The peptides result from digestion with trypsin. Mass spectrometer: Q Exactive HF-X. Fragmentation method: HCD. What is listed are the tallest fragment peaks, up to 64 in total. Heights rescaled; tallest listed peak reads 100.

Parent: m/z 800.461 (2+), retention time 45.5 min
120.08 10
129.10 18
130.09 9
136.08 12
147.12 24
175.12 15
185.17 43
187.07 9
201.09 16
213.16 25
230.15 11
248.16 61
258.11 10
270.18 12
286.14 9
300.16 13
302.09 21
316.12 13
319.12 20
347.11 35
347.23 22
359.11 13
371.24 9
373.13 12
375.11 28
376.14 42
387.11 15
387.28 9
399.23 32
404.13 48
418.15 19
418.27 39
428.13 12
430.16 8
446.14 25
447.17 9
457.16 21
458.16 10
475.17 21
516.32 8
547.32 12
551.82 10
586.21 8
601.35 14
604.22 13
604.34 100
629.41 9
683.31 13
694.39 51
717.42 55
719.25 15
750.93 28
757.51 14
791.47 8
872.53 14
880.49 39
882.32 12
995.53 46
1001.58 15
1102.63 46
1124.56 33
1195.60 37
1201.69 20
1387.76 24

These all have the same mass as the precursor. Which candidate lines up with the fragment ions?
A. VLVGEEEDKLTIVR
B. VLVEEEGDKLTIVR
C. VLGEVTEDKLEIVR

The peptide is VLGEVTEDKLEIVR (C). How many b and y ions does each candidate match? 8 for A, 6 for B and 16 for C.

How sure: firm, 99%
Fragment matches:
- y1, 175.12
- a2, 185.17
- b2, 213.16
- b3, 270.18
- int GEV, 286.14
- int LGE, 300.16
- y3, 387.28
- b4, 399.23
- y4, 516.32
- y9^2, 551.82
- y10^2, 601.35
- y5, 629.41
- y12^2, 694.39
- y13^2, 750.93
- y6, 757.51
- y7, 872.53
- y8, 1001.58
- y9, 1102.63
- y10, 1201.69
- y12, 1387.76